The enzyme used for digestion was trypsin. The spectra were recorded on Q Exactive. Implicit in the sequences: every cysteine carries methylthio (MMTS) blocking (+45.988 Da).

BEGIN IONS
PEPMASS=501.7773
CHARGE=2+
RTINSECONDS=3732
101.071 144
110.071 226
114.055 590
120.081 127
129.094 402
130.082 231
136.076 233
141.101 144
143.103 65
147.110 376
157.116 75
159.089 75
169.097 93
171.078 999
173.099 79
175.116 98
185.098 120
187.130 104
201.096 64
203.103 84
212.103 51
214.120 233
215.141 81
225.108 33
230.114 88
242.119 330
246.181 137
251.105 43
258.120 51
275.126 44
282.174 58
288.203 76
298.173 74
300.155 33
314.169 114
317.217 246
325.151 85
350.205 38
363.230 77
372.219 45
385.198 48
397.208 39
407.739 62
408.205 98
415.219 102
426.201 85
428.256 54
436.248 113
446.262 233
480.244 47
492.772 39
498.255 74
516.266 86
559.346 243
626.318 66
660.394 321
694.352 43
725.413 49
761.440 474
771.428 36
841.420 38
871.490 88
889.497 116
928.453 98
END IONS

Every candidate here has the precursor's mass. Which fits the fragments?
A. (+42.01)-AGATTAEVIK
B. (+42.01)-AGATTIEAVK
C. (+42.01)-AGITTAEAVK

B; (+42.01)-AGATTIEAVK. Matched b and y ion counts: 7 for A, 10 for B and 7 for C.

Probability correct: 99%
Fragment assignments: {"b2": 171.078, "b1": 114.055, "y7": 761.440, "y1": 147.110, "y6": 660.394, "y3": 317.217, "y5": 559.346, "y4": 446.262, "a3": 214.120, "y2": 246.181, "y9": 889.497, "internal IEA": 314.169, "y9-H2O(2+)": 436.248, "internal TIEA": 415.219, "y9-H2O": 871.490, "internal GAT": 230.114, "b4-H2O": 325.151, "b5-H2O": 426.201, "internal TT": 203.103, "internal TI": 215.141, "y8-H2O(2+)": 407.739, "y4-H2O": 428.256, "internal GAT-H2O": 212.103, "y7-H2O(2+)": 372.219, "prec-H2O(2+)": 492.772, "internal EAV": 300.155}